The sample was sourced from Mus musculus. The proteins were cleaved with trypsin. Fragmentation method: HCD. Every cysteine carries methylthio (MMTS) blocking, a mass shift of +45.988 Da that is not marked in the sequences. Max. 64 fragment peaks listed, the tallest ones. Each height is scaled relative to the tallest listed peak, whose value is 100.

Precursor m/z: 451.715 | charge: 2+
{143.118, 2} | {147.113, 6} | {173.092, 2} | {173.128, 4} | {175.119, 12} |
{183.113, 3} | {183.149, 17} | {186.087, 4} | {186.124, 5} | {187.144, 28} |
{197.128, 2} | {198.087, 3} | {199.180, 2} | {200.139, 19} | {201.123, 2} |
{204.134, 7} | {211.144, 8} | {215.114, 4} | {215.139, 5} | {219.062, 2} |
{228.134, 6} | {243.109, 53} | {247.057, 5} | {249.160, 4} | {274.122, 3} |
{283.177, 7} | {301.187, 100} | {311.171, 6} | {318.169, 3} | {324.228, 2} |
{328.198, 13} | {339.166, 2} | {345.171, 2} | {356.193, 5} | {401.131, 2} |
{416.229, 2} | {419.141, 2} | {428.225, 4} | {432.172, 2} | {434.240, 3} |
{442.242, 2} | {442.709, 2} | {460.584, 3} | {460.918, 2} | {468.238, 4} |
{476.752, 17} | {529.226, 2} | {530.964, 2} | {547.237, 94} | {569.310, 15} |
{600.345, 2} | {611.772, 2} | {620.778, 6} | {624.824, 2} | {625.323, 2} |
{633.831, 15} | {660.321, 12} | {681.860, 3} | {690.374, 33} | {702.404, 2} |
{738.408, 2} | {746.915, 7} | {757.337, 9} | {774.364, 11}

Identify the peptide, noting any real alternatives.
- GANLPCPGK 0.99

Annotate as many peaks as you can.
147.113 y1, 183.149 internal LP-CO, 186.087 internal AN, 186.124 y2-H2O, 200.139 internal NL-CO, 204.134 y2, 211.144 internal LP, 215.114 a3, 219.062 internal PC-CO, 228.134 internal NL, 243.109 b3, 247.057 internal PC, 274.122 y5++, 283.177 y3-H2O, 301.187 y3, 328.198 a4, 339.166 b4-NH3, 356.193 b4, 401.131 internal PCPG, 432.172 y4-H2O, 442.709 parent-H2O++, 547.237 y5, 660.321 y6, 757.337 y7-NH3, 774.364 y7

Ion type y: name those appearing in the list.
y1, y2, y3, y5, y6 and y7.

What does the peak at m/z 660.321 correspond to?
The peak at m/z 660.321 is assigned to y6, which represents the last 6 residues (LPCPGK), charge 1+.